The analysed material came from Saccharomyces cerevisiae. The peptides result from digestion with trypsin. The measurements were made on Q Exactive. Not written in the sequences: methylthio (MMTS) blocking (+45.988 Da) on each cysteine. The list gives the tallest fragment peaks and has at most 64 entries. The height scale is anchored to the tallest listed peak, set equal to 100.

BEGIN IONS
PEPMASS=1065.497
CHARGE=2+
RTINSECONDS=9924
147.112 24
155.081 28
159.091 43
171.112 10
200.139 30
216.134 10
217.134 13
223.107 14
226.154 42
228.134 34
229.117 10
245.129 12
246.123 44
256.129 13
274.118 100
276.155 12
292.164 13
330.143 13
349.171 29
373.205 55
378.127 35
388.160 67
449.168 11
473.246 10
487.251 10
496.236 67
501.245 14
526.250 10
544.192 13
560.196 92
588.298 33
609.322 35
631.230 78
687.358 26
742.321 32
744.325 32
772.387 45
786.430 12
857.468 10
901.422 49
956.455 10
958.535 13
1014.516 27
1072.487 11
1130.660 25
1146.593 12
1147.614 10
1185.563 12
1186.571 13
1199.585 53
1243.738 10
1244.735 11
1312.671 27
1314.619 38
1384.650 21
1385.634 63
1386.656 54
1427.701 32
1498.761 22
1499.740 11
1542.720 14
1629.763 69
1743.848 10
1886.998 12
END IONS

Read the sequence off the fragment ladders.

In neutral form, the 2+ precursor at m/z 1065.497 has a mass of 2128.979 Da.

Reading the y ions from the C-terminus, with water plus a proton (19.018) as the start:
y1 147.112: +128.094 = K
y3 349.171: +202.059 = a gap (could be A + M, or D + S, in either order)
y4 496.236: +147.065 = F
y5 609.322: +113.086 = L/I
y6 772.387: +163.065 = Y
y7 901.422: +129.035 = E
y8 1014.516: +113.094 = L/I
y10 1199.585: +185.069 = a gap (could be A + N, or G + Q, in either order)
y11 1312.671: +113.086 = L/I
y12 1427.701: +115.030 = D
y13 1542.720: +115.019 = D
y14 1629.763: +87.043 = S
How far from the last y ion to MH+? 500.22 = residues left unassigned

b series, N-terminal end first, starting from the mass of a proton (1.007):
b2 274.118: +273.111 = a gap (could be S + W, in either order)
b3 388.160: +114.042 = N
b4 501.245: +113.085 = L/I

Result: <273.111>NLSDDL<185.069>LEYLF<202.059>K, incomplete where a mass is shown. Each L may be isoleucine.

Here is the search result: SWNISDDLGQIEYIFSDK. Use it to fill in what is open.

273.111: SW, 273.111 by calculation
185.069: GQ, 185.080 by calculation
202.059: SD, 202.059 by calculation
Total: 2128.995 Da calculated, 2128.979 Da from the precursor.

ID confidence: fairly high
Fragment assignments: 147.112 y1, 349.171 y3, 496.236 y4, 609.322 y5, 772.387 y6, 901.422 y7, 1014.516 y8, 1199.585 y10, 1312.671 y11, 1427.701 y12, 1542.720 y13, 1629.763 y14, 274.118 b2, 388.160 b3, 501.245 b4, 246.123 a2, 473.246 a4, 171.112 internal-LG, 200.139 internal-NI-CO, 228.134 internal-NI, 229.117 internal-DL, 159.091 imm(W)